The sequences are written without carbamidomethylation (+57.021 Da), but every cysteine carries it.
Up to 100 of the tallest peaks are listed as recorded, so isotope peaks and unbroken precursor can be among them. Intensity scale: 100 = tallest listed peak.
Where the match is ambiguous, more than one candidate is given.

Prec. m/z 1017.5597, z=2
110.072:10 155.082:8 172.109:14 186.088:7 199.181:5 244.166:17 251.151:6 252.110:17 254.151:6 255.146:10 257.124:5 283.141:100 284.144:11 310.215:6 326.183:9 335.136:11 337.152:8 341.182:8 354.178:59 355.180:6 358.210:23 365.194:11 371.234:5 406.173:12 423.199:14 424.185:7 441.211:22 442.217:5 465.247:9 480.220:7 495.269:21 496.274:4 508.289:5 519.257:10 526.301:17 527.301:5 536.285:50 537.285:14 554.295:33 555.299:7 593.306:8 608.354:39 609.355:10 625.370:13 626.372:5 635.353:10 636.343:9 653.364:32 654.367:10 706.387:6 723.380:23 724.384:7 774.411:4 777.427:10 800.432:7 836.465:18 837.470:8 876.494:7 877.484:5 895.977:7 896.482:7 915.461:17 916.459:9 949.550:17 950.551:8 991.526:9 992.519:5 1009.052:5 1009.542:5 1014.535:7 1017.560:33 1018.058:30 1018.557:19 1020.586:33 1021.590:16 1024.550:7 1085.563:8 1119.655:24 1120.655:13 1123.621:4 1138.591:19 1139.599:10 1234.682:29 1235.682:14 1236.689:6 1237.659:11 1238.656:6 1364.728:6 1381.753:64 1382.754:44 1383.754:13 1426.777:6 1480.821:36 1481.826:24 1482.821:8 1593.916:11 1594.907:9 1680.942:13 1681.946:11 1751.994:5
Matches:
- PGQASLVFDVALLDLHNPK (99%)
Mods: none
Elemental formula: C93H148N24O27
Precursor mass error: +5.0 ppm
Backbone bonds with an ion: 16 of 18
Precursor neutral mass: 2033.105 Da
Order not fixed by the main ion series: P1-G2, P18-K19
Identified fragments: y2 (244.166) | y3 (358.210) | y4 (495.269) | y5 (608.354) | y6 (723.380) | y7 (836.465) | y8 (949.550) | y9 (1020.586) | y10 (1119.655) | y11 (1234.682) | y12 (1381.753) | y13 (1480.821) | y14 (1593.916) | y15 (1680.942) | y16^2 (876.494) | b2 (155.082) | b3 (283.141) | b4 (354.178) | b5 (441.211) | b6 (554.295) | b7 (653.364) | b8 (800.432) | b9 (915.461) | b10 (1014.535) | b11 (1085.563) | b17^2 (895.977) | y3-NH3 (341.182) | y12-NH3 (1364.728) | b4-NH3 (337.152) | b5-H2O (423.199) | b5-NH3 (424.185) | b6-H2O (536.285) | b7-H2O (635.353) | b7-NH3 (636.343) | a3 (255.146) | a4 (326.183) | a6 (526.301) | a7 (625.370) | precursor-NH3^2 (1009.052) | precursor^2 (1017.560) | internal GQ (186.088) | internal LH (251.151) | internal HN (252.110) | internal GQA (257.124) | internal LHN (365.194) | internal DLHN (480.220) | immonium H (110.072) | b3+i (284.144) | b4+i (355.180) | b5+i (442.217) | y4+i (496.274) | a6+i (527.301) | b6-H2O+i (537.285) | b6+i (555.299) | y5+i (609.355) | a7+i (626.372) | b7+i (654.367) | y6+i (724.384) | y7+i (837.470) | b17^2+i (896.482) | b9+i (916.459) | y8+i (950.551) | precursor^2+i (1018.058) | precursor^2+2i (1018.557) | y9+i (1021.590) | y10+i (1120.655) | y11+i (1235.682) | y11+2i (1236.689) | y12+i (1382.754) | y12+2i (1383.754) | y13+i (1481.826) | y13+2i (1482.821) | y14+i (1594.907) | y15+i (1681.946)

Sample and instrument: The sample material stems from Homo sapiens. Tandem mass spectra were obtained by HCD.